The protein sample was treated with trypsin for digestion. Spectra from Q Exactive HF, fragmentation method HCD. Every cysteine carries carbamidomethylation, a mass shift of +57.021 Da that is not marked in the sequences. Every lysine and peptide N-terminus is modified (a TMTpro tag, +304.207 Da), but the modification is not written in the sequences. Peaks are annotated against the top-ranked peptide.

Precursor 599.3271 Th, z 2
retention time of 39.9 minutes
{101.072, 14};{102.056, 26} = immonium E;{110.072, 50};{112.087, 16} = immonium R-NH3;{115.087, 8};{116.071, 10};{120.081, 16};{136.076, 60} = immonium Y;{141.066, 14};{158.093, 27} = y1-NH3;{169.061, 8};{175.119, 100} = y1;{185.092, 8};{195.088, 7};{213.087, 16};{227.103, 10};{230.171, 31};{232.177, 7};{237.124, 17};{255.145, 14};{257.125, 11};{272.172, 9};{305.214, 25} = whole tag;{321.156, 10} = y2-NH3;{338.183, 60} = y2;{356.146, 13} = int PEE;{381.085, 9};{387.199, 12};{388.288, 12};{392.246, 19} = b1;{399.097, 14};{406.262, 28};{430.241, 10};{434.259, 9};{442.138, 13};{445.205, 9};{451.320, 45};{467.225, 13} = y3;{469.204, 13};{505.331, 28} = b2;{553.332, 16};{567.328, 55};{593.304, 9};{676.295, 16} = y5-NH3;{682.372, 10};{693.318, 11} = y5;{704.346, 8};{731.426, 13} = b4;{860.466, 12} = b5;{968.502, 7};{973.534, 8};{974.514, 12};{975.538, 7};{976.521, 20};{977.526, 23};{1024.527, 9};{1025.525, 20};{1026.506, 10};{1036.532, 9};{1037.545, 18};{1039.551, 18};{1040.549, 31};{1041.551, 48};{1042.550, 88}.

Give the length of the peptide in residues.
7 amino acid residues.

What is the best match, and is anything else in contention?
* SLPEEYR, probability 98%

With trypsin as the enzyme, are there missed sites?
Missed cleavages: none.

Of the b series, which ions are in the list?
b1, b2, b4 and b5.

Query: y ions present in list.
y1, y2, y3 and y5.

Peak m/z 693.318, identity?
You are looking at y5 at m/z 693.318, which corresponds to the last 5 residues (PEEYR), charge 1+.